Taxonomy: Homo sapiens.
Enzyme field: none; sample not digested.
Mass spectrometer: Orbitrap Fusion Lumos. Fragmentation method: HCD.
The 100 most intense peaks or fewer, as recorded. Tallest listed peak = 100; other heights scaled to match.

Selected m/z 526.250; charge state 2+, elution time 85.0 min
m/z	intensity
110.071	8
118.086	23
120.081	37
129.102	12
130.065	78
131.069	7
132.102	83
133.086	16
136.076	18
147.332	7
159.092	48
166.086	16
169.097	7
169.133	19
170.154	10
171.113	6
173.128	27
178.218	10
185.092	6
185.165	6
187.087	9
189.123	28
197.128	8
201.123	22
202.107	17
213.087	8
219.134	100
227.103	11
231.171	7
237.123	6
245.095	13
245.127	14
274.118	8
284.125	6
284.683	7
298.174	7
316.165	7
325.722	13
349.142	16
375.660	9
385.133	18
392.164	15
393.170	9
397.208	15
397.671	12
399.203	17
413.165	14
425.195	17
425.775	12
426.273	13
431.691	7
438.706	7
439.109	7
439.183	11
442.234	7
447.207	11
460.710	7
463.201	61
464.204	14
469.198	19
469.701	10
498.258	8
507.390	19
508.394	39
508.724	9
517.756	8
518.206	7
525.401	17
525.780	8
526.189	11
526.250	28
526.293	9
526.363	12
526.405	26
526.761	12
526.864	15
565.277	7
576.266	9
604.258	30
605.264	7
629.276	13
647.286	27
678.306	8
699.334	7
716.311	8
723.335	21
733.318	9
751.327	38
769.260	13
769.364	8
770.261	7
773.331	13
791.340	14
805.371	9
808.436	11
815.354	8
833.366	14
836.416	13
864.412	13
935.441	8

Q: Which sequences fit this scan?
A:
1. M[+15.9949]PFAPSWSL, 99%

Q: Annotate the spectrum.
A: 132.102: y1+; 219.134: y2+; 245.095: b2+; 392.164: b3+; 463.201: b4+; 647.286: b6+; 833.366: b7+; 201.123: y2-H2O+; 399.203: b4-CH4SO+; 629.276: b6-H2O+; 769.364: b7-CH4SO+; 815.354: b7-H2O+; 805.371: a7+; 526.250: parent++; 316.165: int PFA; 120.081: imm. F; 159.092: imm. W; 393.170: b3+ 13C; 464.204: b4+ 13C

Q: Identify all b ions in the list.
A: b2, b3, b4, b6 and b7.

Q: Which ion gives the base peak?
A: Peak m/z 219.134 -> y2+: the last 2 residues (SL), charge 1+.

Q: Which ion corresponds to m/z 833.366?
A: The annotation at m/z 833.366 is b7+, which stands for the first 7 residues (MPFAPSW), charge 1+.